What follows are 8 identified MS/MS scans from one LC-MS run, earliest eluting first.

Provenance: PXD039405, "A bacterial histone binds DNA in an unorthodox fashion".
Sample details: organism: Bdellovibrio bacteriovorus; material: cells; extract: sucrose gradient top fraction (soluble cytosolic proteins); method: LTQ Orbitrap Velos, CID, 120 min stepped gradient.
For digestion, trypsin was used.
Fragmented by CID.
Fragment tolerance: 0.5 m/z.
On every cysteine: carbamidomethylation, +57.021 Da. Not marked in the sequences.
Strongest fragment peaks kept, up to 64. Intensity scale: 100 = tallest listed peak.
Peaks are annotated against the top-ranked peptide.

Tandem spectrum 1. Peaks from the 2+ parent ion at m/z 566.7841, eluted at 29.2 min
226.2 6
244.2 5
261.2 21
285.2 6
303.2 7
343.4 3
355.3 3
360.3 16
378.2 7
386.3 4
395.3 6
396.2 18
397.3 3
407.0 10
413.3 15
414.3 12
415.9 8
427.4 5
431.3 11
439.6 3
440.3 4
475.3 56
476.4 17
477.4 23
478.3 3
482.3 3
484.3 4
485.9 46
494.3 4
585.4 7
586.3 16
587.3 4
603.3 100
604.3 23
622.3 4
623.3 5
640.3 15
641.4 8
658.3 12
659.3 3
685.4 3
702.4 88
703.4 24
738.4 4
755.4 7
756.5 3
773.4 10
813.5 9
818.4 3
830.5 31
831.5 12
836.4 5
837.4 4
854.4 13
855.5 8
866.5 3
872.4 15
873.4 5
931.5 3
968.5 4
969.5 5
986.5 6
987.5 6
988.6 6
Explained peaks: [(603.3, "y5"), (702.4, "y6"), (475.3, "y4"), (485.9, "y9-H2O²⁺"), (830.5, "y7"), (703.4, "y6 M+1"), (604.3, "y5 M+1"), (261.2, "y2"), (476.4, "y4 M+1"), (586.3, "y5-NH3"), (360.3, "y3"), (640.3, "b7-H2O"), (872.4, "b9"), (413.3, "b5-H2O"), (854.4, "b9-H2O"), (831.5, "y7 M+1"), (658.3, "b7"), (431.3, "b5"), (773.4, "b8"), (813.5, "y7-NH3"), (415.9, "y7²⁺"), (303.2, "b4"), (755.4, "b8-H2O"), (585.4, "y5-H2O"), (986.5, "b10"), (285.2, "b4-H2O"), (244.2, "y2-NH3"), (969.5, "b10-NH3"), (873.4, "b9 M+1"), (968.5, "b10-H2O"), (587.3, "y5-NH3 M+1"), (931.5, "y8"), (659.3, "b7 M+1"), (685.4, "y6-NH3")]
Candidate sequences:
- GSGTQVQDVNK (near certain, 99%)
Modifications: none
Mass error: +1.4 ppm

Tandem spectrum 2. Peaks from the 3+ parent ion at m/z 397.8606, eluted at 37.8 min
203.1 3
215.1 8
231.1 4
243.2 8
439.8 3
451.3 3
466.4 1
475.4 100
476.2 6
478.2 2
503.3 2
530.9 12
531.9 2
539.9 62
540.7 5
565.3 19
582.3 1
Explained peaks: [(475.4, "y8²⁺"), (539.9, "y9²⁺"), (530.9, "y9-H2O²⁺"), (243.2, "b2"), (439.8, "y7²⁺"), (503.3, "y4")]
Candidate sequences:
- IEADMEEARK (very likely, 90%)
Modifications: none
Mass error: -0.1 ppm

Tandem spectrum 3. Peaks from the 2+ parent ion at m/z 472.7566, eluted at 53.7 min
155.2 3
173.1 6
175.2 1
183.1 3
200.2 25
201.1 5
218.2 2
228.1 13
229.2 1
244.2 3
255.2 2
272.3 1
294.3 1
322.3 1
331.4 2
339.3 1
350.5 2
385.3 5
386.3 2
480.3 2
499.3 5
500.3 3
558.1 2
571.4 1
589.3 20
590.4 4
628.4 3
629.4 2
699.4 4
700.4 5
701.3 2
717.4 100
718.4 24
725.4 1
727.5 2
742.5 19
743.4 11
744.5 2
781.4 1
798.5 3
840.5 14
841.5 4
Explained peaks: [(717.4, "y6"), (200.2, "a2 or y2-H2O"), (718.4, "y6 M+1"), (589.3, "y5"), (228.1, "b2"), (700.4, "y6-NH3"), (590.4, "y5 M+1"), (798.5, "b7"), (331.4, "y3"), (701.3, "y6-NH3 M+1"), (218.2, "y2")]
Candidate sequences:
- NIQEELAK (near certain, 99%)
Modifications: none
Mass error: +1.3 ppm

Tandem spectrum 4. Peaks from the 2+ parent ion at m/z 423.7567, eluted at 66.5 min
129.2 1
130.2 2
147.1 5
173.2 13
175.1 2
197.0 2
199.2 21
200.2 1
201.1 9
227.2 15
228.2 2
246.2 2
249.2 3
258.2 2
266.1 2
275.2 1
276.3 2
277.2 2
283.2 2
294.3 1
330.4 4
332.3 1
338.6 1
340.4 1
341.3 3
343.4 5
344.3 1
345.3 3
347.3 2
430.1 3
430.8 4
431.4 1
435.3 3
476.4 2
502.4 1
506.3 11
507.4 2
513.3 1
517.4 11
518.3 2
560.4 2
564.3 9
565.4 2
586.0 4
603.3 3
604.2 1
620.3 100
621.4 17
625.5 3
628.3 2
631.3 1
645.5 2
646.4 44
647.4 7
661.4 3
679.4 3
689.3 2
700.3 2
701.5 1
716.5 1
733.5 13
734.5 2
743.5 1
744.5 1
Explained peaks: [(620.3, "y5"), (199.2, "a2"), (621.4, "y5 M+1"), (227.2, "b2"), (733.5, "y6"), (506.3, "y4"), (343.4, "y3"), (147.1, "y1"), (341.3, "b3"), (603.3, "y5-NH3"), (734.5, "y6 M+1"), (700.3, "b6"), (507.4, "y4 M+1"), (604.2, "y5-NH3 M+1"), (701.5, "b6 M+1")]
Candidate sequences:
- LLNYPVK (near certain, 99%)
Modifications: none
Mass error: -2.6 ppm

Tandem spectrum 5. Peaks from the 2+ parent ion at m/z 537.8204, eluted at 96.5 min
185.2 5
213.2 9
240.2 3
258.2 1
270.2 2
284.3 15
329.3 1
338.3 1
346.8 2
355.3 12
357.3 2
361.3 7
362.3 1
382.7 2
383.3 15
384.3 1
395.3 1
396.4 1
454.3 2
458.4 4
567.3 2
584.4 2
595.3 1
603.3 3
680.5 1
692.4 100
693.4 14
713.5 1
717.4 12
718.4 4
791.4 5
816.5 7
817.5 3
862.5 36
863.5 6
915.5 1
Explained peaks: [(692.4, "y6"), (862.5, "y8"), (383.3, "b4"), (284.3, "b3"), (693.4, "y6 M+1"), (355.3, "a4"), (213.2, "b2"), (863.5, "y8 M+1"), (791.4, "y7"), (185.2, "a2"), (567.3, "b6"), (346.8, "y6²⁺"), (384.3, "b4 M+1"), (680.5, "b7")]
Candidate sequences:
- IVAVPSLGYR (near certain, 99%)
Modifications: none
Mass error: +2.7 ppm

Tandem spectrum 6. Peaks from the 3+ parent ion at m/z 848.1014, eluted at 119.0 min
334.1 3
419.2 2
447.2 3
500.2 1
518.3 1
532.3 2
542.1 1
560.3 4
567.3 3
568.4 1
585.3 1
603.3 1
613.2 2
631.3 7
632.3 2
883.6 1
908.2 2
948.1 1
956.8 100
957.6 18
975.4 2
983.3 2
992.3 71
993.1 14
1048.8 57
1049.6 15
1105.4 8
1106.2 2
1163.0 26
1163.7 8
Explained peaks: [(956.8, "y18²⁺"), (992.3, "y19²⁺"), (1048.8, "y20²⁺"), (1163.0, "y22²⁺"), (1105.4, "y21²⁺"), (631.3, "b6"), (560.3, "b5"), (447.2, "b4"), (334.1, "b3"), (532.3, "a5"), (908.2, "y17²⁺"), (632.3, "b6 M+1")]
Candidate sequences:
- AM(+15.99)DLLAPGIGEIIGGSQREDNLEK (very likely, 90%)
Modifications: oxidation on M2
Mass error: +3.1 ppm

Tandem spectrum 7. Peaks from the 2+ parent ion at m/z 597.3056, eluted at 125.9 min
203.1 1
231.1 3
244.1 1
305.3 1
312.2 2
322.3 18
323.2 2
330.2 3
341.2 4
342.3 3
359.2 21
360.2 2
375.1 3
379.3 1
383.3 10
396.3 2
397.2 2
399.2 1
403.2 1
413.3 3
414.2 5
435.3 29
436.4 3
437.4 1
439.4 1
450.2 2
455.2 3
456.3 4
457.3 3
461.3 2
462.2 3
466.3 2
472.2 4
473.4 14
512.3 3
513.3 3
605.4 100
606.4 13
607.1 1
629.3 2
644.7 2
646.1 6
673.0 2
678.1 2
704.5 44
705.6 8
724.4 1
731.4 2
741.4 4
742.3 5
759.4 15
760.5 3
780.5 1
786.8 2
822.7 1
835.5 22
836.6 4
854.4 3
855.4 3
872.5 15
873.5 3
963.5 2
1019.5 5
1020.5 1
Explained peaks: [(605.4, "y5"), (704.5, "y6"), (435.3, "y3"), (835.5, "y7"), (359.2, "b3"), (322.3, "y2"), (759.4, "b7"), (872.5, "b8"), (606.4, "y5 M+1"), (705.6, "y6 M+1"), (646.1, "b6"), (1019.5, "b9"), (742.3, "b7-NH3"), (741.4, "b7-H2O"), (341.2, "b3-H2O"), (472.2, "b4-H2O"), (836.6, "y7 M+1"), (873.5, "b8 M+1"), (231.1, "b2"), (855.4, "b8-NH3"), (854.4, "b8-H2O"), (462.2, "a4"), (436.4, "y3 M+1"), (760.5, "b7 M+1"), (629.3, "b6-NH3"), (360.2, "b3 M+1"), (1020.5, "b9 M+1")]
Candidate sequences:
- DDQMVGLLFR (near certain, 99%)
Modifications: none
Mass error: +4.7 ppm

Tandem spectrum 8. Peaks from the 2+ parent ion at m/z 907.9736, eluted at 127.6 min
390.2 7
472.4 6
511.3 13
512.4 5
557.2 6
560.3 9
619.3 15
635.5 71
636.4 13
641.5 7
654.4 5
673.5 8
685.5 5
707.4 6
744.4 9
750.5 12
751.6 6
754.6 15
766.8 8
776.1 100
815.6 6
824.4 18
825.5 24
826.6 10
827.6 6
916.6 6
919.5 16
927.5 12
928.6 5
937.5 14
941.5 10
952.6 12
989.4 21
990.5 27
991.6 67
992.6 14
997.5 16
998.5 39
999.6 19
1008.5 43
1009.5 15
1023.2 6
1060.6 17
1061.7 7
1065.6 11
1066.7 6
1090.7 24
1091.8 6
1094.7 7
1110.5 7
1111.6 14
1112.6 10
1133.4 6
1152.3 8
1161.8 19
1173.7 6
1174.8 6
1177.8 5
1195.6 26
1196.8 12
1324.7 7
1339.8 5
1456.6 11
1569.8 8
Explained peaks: [(776.1, "y14²⁺"), (635.5, "y5"), (991.6, "y9"), (1008.5, "b9"), (990.5, "b9-H2O"), (1090.7, "y10"), (1161.8, "y11"), (824.4, "b7"), (919.5, "b8-H2O"), (1009.5, "b9 M+1"), (992.6, "y9 M+1"), (937.5, "b8"), (750.5, "y6"), (1065.6, "b10"), (1569.8, "b14"), (1324.7, "y12"), (707.4, "b6-H2O"), (751.6, "y6 M+1"), (1066.7, "b10 M+1"), (472.4, "y4"), (1091.8, "y10 M+1"), (654.4, "b5")]
Candidate sequences:
- YTPEYAVLAGDYLLAR (near certain, 99%)
Modifications: none
Mass error: +4.2 ppm